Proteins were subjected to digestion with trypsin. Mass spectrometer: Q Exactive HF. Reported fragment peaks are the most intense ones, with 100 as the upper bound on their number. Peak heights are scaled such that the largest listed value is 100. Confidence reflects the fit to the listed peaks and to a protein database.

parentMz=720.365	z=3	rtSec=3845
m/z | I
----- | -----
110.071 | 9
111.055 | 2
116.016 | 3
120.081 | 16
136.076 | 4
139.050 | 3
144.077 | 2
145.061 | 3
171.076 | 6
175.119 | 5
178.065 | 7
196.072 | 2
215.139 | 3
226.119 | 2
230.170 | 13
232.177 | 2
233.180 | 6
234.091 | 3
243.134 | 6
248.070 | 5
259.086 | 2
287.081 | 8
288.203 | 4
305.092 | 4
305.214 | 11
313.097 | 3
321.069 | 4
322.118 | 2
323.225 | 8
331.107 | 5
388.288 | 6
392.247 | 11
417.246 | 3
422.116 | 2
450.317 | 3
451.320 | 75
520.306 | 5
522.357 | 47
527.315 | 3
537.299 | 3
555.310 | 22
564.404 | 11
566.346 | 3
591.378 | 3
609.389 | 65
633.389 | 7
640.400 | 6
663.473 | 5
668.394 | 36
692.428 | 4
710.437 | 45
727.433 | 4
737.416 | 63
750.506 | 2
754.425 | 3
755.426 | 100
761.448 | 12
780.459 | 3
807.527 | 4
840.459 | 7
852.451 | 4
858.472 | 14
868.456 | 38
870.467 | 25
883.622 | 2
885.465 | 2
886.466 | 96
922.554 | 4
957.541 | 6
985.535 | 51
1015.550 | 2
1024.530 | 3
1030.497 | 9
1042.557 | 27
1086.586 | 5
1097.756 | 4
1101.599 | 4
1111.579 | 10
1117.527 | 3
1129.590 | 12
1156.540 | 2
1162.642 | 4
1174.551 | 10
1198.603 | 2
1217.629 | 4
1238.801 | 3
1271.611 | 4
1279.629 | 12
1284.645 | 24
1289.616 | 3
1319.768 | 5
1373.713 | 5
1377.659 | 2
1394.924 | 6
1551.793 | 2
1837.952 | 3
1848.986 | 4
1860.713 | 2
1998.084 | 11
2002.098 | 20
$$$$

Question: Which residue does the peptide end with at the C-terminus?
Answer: Lysine, symbol K.

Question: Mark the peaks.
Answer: Imm-Y 136.076; int(GS) 145.061; int(SC[+57.0215]) 248.070; int(GSC[+57.0215]-H2O) 287.081; int(GSC[+57.0215]) 305.092; whole tag 305.214; int(C[+57.0215]C[+57.0215]) 321.069; b1 392.247; int(C[+57.0215]C[+57.0215]T) 422.116; y1 451.320; y2 522.357; a2 527.315; b2-H2O 537.299; b2 555.310; y3-H2O 591.378; y3 609.389; a3 640.400; b3 668.394; y4-H2O 692.428; y4 710.437; a4 727.433; b4-H2O 737.416; b4 755.426; y5-H2O 852.451; a5 858.472; b5-H2O 868.456; y5 870.467; b5 886.466; a6 957.541; b6 985.535; y6 1030.497; b7 1042.557; a8 1101.599; b8-H2O 1111.579; y7 1117.527; b8 1129.590; y8-H2O 1156.540; y8 1174.551; b9-H2O 1271.611; b9 1289.616

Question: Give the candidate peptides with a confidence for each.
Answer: [+304.2071]-SYLSMVGSC[+57.0215]C[+57.0215]TSAK[+304.2071] - 99%

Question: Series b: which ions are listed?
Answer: b1, b2, b3, b4, b5, b6, b7, b8 and b9.

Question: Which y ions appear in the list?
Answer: y1, y2, y3, y4, y5, y6, y7 and y8.

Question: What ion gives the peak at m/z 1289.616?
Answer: The m/z 1289.616 peak is b9, meaning the first 9 residues (SYLSMVGSC), charge 1+.